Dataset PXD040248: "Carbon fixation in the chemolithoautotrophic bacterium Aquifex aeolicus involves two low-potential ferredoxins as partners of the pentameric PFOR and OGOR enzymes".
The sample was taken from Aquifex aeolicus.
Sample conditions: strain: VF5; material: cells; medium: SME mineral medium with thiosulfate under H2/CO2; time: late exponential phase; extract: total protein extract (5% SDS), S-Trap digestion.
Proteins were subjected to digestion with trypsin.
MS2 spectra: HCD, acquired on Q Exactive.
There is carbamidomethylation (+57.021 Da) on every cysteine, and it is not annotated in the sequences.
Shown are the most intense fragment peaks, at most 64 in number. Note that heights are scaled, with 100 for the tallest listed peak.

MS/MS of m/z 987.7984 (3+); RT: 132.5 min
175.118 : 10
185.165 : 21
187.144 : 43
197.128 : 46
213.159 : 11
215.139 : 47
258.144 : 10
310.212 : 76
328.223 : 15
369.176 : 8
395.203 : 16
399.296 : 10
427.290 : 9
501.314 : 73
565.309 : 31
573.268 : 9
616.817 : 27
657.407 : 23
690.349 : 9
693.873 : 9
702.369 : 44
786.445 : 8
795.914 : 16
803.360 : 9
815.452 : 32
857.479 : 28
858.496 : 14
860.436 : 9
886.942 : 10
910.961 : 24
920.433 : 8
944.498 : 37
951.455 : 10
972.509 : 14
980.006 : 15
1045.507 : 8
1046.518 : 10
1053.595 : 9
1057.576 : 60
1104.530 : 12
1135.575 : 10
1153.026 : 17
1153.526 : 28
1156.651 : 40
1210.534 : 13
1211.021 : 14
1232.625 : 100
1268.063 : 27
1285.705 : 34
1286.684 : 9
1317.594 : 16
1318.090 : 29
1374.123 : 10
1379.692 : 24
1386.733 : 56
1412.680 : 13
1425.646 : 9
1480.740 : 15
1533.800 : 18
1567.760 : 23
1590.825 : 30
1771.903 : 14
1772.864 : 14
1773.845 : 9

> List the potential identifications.
ITLVDDGSMEEGFSTFPYDAEGVPTRK [0.99]

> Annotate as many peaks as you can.
185.17 internal-LV-CO, 187.14 a2, 197.13 b2-H2O, 213.16 internal-LV, 215.14 b2, 310.21 b3-H2O, 328.22 b3, 399.30 a4, 427.29 b4, 501.31 y4, 616.82 y11^2, 657.41 y6, 690.35 y12^2, 786.45 y7, 857.48 y8, 972.51 y9, 1135.58 y10, 1153.03 y21^2, 1153.53 y21^2 M+1, 1210.53 y22^2, 1232.63 y11, 1268.06 y23^2, 1317.59 y24^2, 1318.09 y24^2 M+1, 1374.12 y25^2, 1379.69 y12, 1480.74 y13, 1567.76 y14

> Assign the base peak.
Ion y11 is the peak at m/z 1232.625: the last 11 residues (PYDAEGVPTRK), charge 1+.